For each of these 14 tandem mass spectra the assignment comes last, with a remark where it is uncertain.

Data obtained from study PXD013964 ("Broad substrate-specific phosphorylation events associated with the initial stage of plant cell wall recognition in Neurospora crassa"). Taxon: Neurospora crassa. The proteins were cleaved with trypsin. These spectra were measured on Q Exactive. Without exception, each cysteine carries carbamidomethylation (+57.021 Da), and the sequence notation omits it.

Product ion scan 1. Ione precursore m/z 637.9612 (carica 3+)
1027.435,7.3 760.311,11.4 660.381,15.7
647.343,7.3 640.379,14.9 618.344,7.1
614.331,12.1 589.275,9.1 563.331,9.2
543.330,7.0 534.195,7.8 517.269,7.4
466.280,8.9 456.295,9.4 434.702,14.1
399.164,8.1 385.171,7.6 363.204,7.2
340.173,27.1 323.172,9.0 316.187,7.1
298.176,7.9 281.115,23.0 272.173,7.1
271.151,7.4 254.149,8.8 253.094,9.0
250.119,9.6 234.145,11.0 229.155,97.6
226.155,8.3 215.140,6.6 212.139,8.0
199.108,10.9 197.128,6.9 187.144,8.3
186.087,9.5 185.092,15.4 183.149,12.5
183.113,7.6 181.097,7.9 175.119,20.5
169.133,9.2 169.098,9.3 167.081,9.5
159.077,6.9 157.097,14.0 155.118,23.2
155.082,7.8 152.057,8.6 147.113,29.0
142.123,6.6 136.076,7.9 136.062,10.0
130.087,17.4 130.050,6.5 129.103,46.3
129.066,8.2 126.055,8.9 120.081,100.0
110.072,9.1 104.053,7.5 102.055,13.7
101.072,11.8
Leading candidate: S(ph)IAS(ph)VSTATSPRPYVSK at M+1 (confidence 0.80)
Ion assignments:
mz,ion
129.103,y(1)-18
130.087,y(1)-17
136.076,Y immonium
147.113,y(1)
183.113,b(2)-98
234.145,y(2)
253.094,a(2)
254.149,b(3)-98
316.187,y(3)-17
647.343,y(12)^2

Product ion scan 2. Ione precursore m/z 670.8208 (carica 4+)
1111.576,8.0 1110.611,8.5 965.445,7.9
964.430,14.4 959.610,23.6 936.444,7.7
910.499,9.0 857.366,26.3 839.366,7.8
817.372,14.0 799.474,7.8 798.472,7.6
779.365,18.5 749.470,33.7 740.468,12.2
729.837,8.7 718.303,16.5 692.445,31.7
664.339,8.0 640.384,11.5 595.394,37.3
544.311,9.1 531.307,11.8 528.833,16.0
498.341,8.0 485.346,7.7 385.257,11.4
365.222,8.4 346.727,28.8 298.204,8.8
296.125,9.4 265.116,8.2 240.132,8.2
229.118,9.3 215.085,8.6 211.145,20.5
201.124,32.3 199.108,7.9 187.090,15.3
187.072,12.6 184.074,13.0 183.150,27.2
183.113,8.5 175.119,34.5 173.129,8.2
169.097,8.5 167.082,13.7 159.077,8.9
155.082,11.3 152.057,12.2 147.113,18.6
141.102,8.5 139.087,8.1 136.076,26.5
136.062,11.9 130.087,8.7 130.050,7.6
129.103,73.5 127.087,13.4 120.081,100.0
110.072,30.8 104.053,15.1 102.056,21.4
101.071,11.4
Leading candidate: MMSRPDVFPPSPESAET(ph)PASPLKK at M+1 (confidence 0.55); MMSRPDVFPPS(ph)PESAETPASPLKK at M+1 (confidence 0.20); MMSRPDVFPPSPES(ph)AETPASPLKK at M+1 (confidence 0.15)
Protein match: Zinc finger C2H2 LYAR-type domain-containing protein (NCU03274, V5IR20); Protein positions: 234-257
Ion assignments, taking the likeliest candidate:
mz,ion
102.056,E immonium
104.053,M immonium
120.081,F immonium
129.103,y(1)-18
130.087,y(1)-17
147.113,y(1)
485.346,y(4)
718.303,b(6)
740.468,y(7)
817.372,b(7)
1110.611,y(11)-98

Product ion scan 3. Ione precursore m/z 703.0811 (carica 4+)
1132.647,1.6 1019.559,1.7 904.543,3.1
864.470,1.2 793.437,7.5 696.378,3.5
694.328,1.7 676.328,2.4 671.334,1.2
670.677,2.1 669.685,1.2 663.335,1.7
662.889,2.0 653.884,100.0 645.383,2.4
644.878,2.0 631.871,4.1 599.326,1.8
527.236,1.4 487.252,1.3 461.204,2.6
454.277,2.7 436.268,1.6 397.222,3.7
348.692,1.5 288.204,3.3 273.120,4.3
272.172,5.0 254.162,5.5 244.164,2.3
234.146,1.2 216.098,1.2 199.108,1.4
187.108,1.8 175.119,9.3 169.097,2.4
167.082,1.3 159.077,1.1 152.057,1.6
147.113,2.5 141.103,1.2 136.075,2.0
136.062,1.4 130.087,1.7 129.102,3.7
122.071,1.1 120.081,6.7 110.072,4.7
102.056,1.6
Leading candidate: RPSIATTSSSQNLDN(deam)GS(ph)FAPPSSIHR at M+1 (confidence 0.40); RPSIATTSSSQN(deam)LDNGS(ph)FAPPSSIHR at M+1 (confidence 0.10); RPSIATTSSS(ph)QNLDNGSFAPPSSIHR at M+2 (confidence 0.05); RPSIATTSSSQNLDNGS(ph)FAPPSSIHR at M+2 (confidence 0.05)
Ion assignments, taking the likeliest candidate:
mz,ion
110.072,H immonium
120.081,F immonium
175.119,y(1)
254.162,b(2)
348.692,y(6)^2
397.222,y(7)^2
436.268,b(4)-18
454.277,b(4)
599.326,y(5)
696.378,y(6)
793.437,y(7)
864.470,y(8)

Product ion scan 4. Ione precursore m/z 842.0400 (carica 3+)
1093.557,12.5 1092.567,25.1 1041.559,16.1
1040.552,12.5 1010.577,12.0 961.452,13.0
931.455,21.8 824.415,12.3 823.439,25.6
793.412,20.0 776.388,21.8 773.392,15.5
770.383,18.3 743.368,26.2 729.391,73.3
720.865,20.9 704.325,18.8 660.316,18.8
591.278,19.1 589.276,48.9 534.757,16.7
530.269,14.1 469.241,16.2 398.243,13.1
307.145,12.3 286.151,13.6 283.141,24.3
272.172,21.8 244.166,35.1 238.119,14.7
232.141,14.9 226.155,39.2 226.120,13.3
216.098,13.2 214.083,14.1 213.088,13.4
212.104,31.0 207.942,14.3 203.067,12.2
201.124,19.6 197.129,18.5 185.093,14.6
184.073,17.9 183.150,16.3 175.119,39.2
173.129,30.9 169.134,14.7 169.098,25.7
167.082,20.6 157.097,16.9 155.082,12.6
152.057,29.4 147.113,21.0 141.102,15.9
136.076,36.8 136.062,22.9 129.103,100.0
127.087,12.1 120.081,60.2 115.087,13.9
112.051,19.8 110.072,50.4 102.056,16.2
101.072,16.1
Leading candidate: GS(ph)SSS(ph)RGPQQLPLHSDPIGTEGR at M+1 (confidence 0.10); GSS(ph)SS(ph)RGPQQLPLHSDPIGTEGR at M+1 (confidence 0.10); GS(ph)SS(ph)SRGPQQLPLHSDPIGTEGR at M+1 (confidence 0.10); GSS(ph)S(ph)SRGPQQLPLHSDPIGTEGR at M+1 (confidence 0.10)
Ion assignments, taking the likeliest candidate:
mz,ion
101.072,Q immonium
102.056,E immonium
110.072,H immonium
175.119,y(1)
214.083,b(3)-98
232.141,y(2)
534.757,y(10)^2
729.391,y(7)
931.455,y(9)

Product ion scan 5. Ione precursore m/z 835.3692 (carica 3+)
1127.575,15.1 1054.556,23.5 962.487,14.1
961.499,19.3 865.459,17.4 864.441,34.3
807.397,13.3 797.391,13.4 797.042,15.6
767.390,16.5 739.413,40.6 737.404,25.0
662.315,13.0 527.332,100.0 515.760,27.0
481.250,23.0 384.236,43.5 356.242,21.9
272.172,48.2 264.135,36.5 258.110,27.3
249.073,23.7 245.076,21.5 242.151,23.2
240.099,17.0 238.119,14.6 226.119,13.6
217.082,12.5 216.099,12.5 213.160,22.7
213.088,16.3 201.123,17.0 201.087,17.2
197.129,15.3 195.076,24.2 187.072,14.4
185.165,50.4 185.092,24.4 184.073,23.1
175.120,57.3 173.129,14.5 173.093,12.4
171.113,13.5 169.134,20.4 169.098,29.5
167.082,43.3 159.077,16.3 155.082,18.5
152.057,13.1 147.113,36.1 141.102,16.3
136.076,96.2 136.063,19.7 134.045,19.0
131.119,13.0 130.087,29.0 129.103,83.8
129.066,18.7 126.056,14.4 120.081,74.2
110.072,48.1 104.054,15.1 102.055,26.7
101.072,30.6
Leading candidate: AGEALQQVTS(ph)DPPS(ph)PPGMGSFLR at M+2 (confidence 0.60); AGEALQQVT(ph)SDPPS(ph)PPGMGSFLR at M+2 (confidence 0.25)
Protein match: Uncharacterized protein (NCU01597, Q1K563); Protein positions: 1020-1042
Ion assignments, taking the likeliest candidate:
mz,ion
101.072,a(2)
102.055,E immonium
104.054,M immonium
120.081,F immonium
129.066,b(2)
175.120,y(1)
240.099,b(3)-18
258.110,b(3)
481.250,y(9)^2
515.760,y(10)-98^2
767.390,y(7)
864.441,y(8)
961.499,y(9)
1127.575,y(11)-98

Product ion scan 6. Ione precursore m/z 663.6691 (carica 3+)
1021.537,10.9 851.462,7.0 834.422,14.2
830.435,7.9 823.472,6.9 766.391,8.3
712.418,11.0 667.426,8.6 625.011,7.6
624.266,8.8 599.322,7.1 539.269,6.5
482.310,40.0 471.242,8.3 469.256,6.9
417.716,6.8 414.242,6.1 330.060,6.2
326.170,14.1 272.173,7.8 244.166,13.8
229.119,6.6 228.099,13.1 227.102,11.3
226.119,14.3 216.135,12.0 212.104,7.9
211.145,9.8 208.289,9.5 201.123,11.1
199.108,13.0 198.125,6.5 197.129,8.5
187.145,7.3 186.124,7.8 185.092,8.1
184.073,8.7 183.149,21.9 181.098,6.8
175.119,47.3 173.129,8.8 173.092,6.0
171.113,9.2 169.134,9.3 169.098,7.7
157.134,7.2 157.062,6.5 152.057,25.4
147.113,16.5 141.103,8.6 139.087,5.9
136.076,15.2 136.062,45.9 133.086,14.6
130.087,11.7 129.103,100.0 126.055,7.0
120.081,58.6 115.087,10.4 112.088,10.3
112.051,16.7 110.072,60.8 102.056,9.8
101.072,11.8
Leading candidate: RKEPPATAS(ph)STDGKPPLR at M+1 (confidence 0.15); RKEPPATASS(ph)TDGKPPLR at M+1 (confidence 0.10); RKEPPATASST(ph)DGKPPLR at M+1 (confidence 0.10)
Ion assignments, taking the likeliest candidate:
mz,ion
102.056,E immonium
112.088,R-17 immonium
175.119,y(1)
414.242,b(3)
482.310,y(4)
667.426,y(6)
851.462,b(8)

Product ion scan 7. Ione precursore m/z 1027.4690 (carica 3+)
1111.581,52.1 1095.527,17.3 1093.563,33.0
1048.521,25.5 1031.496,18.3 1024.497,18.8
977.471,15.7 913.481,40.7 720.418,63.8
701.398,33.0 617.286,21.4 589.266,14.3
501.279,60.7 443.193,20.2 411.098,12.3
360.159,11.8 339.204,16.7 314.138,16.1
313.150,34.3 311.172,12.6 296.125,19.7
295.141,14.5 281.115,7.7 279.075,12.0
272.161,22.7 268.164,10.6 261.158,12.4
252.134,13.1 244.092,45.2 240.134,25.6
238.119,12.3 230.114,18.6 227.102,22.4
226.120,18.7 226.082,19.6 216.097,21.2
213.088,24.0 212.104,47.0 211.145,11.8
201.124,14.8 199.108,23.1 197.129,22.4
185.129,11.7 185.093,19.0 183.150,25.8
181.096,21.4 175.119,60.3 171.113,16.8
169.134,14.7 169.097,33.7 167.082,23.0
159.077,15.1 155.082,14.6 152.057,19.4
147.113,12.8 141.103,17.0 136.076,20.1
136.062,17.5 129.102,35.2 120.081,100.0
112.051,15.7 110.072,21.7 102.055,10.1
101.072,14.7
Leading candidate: ENIPES(ph)PTDGFPDFTQLPTPDSLPQTR at M+1 (confidence 0.45); ENIPESPTDGFPDFT(ph)QLPTPDSLPQTR at M+1 (confidence 0.10)
Ion assignments, taking the likeliest candidate:
mz,ion
101.072,Q immonium
102.055,a(1)
120.081,F immonium
175.119,y(1)
216.097,a(2)
226.082,b(2)-18
244.092,b(2)
296.125,internal PTD-18
314.138,internal PTD
339.204,internal QLP
360.159,internal FPD
501.279,y(4)
589.266,internal PDFTQ
701.398,y(6)
913.481,y(8)
1093.563,y(10)-18
1111.581,y(10)

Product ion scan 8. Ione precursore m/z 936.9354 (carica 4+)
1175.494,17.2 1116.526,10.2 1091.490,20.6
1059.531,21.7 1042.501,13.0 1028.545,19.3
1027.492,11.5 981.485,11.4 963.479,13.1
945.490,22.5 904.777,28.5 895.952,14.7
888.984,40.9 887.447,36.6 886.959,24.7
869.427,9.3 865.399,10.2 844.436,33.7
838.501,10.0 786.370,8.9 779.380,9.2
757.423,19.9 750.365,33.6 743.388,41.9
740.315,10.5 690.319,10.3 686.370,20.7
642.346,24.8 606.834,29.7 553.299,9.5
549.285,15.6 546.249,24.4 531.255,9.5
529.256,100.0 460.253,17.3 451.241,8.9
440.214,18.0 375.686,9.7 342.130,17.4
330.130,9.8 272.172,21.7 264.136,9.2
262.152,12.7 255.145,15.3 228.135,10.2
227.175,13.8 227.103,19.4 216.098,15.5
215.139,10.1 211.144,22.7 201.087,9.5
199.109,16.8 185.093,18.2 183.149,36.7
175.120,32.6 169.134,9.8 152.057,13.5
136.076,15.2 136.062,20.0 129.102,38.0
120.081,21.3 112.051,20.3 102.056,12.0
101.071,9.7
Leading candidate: LPPSASPETTPPSPS(ph)PEKEDTDETINTTTLPCPR at M+2 (confidence 0.35); LPPSASPETTPPS(ph)PSPEKEDTDETINTTTLPCPR at M+2 (confidence 0.35); LPPSASPETTPPSPSPEKEDTDET(ph)INTTTLPCPR at M+2 (confidence 0.05)
Ion assignments, taking the likeliest candidate:
mz,ion
102.056,E immonium
175.120,y(1)
183.149,a(2)
211.144,b(2)
255.145,y(2)-17
272.172,y(2)
440.214,internal PPSAS
529.256,y(4)
553.299,b(6)
642.346,y(5)
743.388,y(6)
750.365,y(13)-18^2
779.380,b(8)
844.436,y(7)
945.490,y(8)
963.479,b(10)-18
981.485,b(10)
1042.501,y(9)-17
1059.531,y(9)

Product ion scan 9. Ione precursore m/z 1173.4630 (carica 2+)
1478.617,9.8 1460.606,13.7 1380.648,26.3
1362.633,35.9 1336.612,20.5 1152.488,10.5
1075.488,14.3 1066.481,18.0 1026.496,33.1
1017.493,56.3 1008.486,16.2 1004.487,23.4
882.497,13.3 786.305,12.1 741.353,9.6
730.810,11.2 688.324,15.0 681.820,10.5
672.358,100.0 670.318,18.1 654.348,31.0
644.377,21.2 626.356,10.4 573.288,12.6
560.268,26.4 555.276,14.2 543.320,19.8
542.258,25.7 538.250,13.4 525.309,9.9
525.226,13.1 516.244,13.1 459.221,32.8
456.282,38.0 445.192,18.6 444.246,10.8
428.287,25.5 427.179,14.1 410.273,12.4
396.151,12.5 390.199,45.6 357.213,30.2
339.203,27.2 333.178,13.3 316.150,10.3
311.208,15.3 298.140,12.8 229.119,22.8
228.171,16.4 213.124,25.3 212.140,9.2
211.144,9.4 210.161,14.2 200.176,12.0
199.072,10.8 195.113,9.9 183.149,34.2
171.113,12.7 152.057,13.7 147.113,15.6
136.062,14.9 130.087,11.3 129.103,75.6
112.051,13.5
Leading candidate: KVEVSEPLS(ph)GSES(ph)AGATS(ph)GGEK (confidence 0.35); KVEVSEPLSGS(ph)ES(ph)AGATS(ph)GGEK (confidence 0.30); KVEVSEPLS(ph)GS(ph)ESAGATS(ph)GGEK (confidence 0.30)
Protein match: Signal sequence receptor alpha chain (NCU01146, Q1K756); Protein positions: 217-238
Ion assignments, taking the likeliest candidate:
mz,ion
129.103,y(1)-18
130.087,y(1)-17
147.113,y(1)
200.176,a(2)
210.161,b(2)-18
211.144,b(2)-17
228.171,b(2)
316.150,y(3)-17
333.178,y(3)
339.203,b(3)-18
357.213,b(3)
390.199,y(4)
428.287,a(4)
445.192,internal EVSE
456.282,b(4)
459.221,y(5)-98
525.309,b(5)-18
543.320,b(5)
560.268,y(6)-98
654.348,b(6)-18
672.358,b(6)
688.324,y(8)-98
786.305,y(8)
882.497,b(8)

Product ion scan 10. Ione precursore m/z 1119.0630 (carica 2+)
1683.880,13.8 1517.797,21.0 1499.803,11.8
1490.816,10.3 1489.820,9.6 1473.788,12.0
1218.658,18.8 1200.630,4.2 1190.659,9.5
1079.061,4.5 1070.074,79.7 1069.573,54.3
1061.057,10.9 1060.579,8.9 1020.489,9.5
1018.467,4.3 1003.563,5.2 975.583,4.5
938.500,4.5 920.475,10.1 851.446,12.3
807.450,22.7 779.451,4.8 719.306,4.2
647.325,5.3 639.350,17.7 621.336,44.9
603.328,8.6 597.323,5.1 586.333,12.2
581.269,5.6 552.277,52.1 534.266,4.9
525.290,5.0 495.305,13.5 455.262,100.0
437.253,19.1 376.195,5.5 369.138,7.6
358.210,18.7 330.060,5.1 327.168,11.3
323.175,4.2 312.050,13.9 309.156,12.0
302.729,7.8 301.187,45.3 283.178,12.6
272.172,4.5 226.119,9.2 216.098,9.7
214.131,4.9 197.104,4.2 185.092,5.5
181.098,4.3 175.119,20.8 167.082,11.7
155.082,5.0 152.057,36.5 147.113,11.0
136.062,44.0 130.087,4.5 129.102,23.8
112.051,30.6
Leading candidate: GRLPAPSQPVSQPTTPS(ph)PGPGK at M+1 (confidence 0.90)
Matched intensity: 62%; Bonds covered: 10 of 21; Protein match: non-specific serine/threonine protein kinase (stk-38, Q7SBC1); Protein positions: 385-406; Residues whose order the peaks leave open: G1-R2, L3-A5, P6-Q8, P9-V10, S11-Q12, P13-T15, P16-S17, P20-G21
Ion assignments:
mz,ion
129.102,y(1)-18
130.087,y(1)-17
147.113,y(1)
155.082,internal PG
167.082,internal PS-18
185.092,internal PS
197.104,b(2)-17
214.131,b(2)
216.098,internal SQ
226.119,internal QP
283.178,y(3)-18
301.187,y(3)
309.156,internal PGPG
327.168,internal QPT
358.210,y(4)
455.262,y(5)
495.305,b(5)
621.336,y(7)-98
719.306,y(7)
779.451,a(8)
807.450,b(8)
920.475,y(10)-98
1003.563,b(10)
1018.467,y(10)
1069.573,precursor-98^2
1070.074,precursor-98^2 isotope
1190.659,a(12)
1218.658,b(12)
1489.820,a(15)
1490.816,a(15) isotope
1499.803,b(15)-18
1517.797,b(15)
1683.880,b(17)-98

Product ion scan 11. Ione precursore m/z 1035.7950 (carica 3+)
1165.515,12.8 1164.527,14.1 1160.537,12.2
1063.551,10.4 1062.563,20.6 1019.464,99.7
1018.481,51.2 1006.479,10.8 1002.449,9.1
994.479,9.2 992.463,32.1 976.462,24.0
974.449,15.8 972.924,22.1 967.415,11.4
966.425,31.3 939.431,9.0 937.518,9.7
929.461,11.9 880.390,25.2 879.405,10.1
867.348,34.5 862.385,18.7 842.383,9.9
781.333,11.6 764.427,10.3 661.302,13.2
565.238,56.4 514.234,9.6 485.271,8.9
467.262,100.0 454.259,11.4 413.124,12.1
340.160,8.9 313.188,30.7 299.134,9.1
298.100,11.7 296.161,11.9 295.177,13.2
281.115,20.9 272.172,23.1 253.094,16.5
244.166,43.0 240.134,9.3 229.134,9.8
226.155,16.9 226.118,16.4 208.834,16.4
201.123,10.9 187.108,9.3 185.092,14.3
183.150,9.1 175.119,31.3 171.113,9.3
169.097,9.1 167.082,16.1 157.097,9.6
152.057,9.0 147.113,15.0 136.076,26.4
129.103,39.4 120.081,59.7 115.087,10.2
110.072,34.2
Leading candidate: YSDTREDVPTPSLACHDPSNPSIPGS(ph)PK at M+1 (confidence 0.90)
Matched intensity: 44%; Bonds covered: 8 of 27; Protein match: DUF1264 domain-containing protein (NCU07120, Q7S6D2); Protein positions: 11-38; Residues whose order the peaks leave open: Y1-D7, P9-T10, P11-D17, P18-S19, N20-I23, P24-S26
Ion assignments:
mz,ion
110.072,H immonium
129.103,y(1)-18
136.076,Y immonium
147.113,y(1)
157.097,y(3)-98^2
226.155,y(2)-18
244.166,y(2)
296.161,internal PTP
299.134,internal PSN
313.188,y(3)-98
413.124,internal CHD
467.262,y(5)-98
565.238,y(5)
661.302,y(6)-17
764.427,y(8)-98
867.348,b(7)
966.425,b(8)
972.924,b(17)^2
976.462,y(9)
1062.563,y(11)-98
1160.537,y(11)
1164.527,b(10)

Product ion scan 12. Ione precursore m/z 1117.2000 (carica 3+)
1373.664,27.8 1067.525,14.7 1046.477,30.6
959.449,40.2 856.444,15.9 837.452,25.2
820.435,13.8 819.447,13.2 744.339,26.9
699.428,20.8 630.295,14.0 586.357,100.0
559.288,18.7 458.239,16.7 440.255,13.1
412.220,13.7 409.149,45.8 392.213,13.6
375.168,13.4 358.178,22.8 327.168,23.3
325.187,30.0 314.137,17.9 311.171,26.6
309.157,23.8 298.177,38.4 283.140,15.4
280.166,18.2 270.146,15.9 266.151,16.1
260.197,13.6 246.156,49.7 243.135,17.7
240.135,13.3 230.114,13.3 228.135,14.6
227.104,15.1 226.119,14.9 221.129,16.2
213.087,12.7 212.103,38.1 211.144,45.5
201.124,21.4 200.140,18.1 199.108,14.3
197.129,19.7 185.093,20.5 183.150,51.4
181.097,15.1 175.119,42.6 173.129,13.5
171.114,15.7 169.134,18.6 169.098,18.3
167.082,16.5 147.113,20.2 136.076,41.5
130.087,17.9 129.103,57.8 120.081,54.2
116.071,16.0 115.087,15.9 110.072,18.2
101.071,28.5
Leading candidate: NIT(ph)PSLGTAPIM(ox)SGQNPLSPTDDDMLPTQLK at M+1 (confidence 0.75); NIT(ph)PSLGTAPIMSGQNPLSPTDDDM(ox)LPTQLK at M+1 (confidence 0.05)
Ion assignments, taking the likeliest candidate:
mz,ion
101.071,Q immonium
129.103,y(1)-18
130.087,y(1)-17
147.113,y(1)
200.140,a(2)
212.103,internal GTA-18
228.135,b(2)
230.114,internal GTA
260.197,y(2)
270.146,internal TAP
280.166,internal PSL-18
298.177,internal PSL
309.157,internal PTQ-18
311.171,b(3)-98
314.137,internal PTD
325.187,internal NPL
327.168,internal PTQ
358.178,internal PIM(ox)
409.149,b(3)
412.220,internal NPLS
586.357,y(5)
630.295,y(11)-17^2
837.452,b(9)-98
1373.664,y(12)

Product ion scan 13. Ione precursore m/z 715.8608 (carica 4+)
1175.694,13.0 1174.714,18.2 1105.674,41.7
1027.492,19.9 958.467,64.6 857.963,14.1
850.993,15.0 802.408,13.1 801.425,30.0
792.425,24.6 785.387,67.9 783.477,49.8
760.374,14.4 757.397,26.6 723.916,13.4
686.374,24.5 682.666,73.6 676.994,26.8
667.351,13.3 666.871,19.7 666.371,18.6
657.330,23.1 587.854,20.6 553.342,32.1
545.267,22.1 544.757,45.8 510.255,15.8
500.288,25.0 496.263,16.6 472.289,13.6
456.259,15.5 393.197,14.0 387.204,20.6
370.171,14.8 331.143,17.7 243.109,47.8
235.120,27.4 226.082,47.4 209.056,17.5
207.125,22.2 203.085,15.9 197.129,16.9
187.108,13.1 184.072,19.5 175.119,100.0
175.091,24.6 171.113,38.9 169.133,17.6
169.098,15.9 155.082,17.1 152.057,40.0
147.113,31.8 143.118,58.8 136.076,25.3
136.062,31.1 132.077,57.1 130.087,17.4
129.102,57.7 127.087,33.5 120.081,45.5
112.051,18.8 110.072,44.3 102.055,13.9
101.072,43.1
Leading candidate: NQSGISSSATEGPVGSKS(ph)PPKPLTPSIR at M+1 (confidence 0.85)
Matched intensity: 26%; Bonds covered: 5 of 27; Protein match: SMP-LTD domain-containing protein (NCU01947, Q7SDY9); Protein positions: 916-943; Residues whose order the peaks leave open: N1-Q2, S3-S18, P19-K21, P22-T24, P25-I27
Ion assignments:
mz,ion
101.072,Q immonium
102.055,E immonium
175.119,y(1)
226.082,b(2)-17
243.109,b(2)
472.289,y(4)
553.342,y(10)^2
587.854,y(11)-98^2
783.477,y(7)
785.387,b(17)-18^2
1105.674,y(10)

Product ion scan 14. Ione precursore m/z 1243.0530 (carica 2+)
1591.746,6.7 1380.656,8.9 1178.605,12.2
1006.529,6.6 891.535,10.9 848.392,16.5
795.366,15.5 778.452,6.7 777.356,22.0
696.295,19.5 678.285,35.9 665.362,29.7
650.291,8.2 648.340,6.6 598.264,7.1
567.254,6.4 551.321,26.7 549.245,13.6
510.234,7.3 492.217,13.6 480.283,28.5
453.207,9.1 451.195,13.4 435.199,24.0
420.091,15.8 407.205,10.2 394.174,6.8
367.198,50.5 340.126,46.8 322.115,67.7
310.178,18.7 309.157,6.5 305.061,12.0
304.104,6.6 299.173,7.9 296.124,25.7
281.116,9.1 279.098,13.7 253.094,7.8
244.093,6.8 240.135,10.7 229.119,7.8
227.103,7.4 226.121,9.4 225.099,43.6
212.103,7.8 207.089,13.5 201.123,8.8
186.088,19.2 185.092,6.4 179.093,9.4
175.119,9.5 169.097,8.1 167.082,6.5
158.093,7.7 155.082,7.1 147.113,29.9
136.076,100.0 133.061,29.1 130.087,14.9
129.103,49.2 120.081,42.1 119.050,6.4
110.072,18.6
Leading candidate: SHDLGGEVAS(ph)ASDGDDLLNALGYK at M+1 (confidence 0.85); SHDLGGEVASAS(ph)DGDDLLNALGYK at M+1 (confidence 0.10)
Matched intensity: 74%; Bonds covered: 17 of 23; Protein match: Amino acid permease (NCU05776, V5IKP7); Protein positions: 24-47; Residues whose order the peaks leave open: S1-H2, A9-A11, S12-D13, G14-D16
Ion assignments, taking the likeliest candidate:
mz,ion
110.072,H immonium
129.103,y(1)-18
130.087,y(1)-17
136.076,Y immonium
147.113,y(1)
158.093,internal NA-28
186.088,internal NA
201.123,internal DL-28
207.089,b(2)-18
225.099,b(2)
229.119,internal DL
244.093,internal GGE
253.094,internal HD
299.173,internal LNA
310.178,y(2)
322.115,b(3)-18
340.126,b(3)
367.198,y(3)
435.199,b(4)-18
453.207,b(4)
480.283,y(4)
492.217,b(5)-18
510.234,b(5)
549.245,b(6)-18
551.321,y(5)
567.254,b(6)
648.340,y(6)-17
665.362,y(6)
678.285,b(7)-18
696.295,b(7)
777.356,b(8)-18
778.452,y(7)
795.366,b(8)
848.392,b(9)-18
891.535,y(8)
1178.605,y(11)
1380.656,y(13)
1591.746,y(16)-98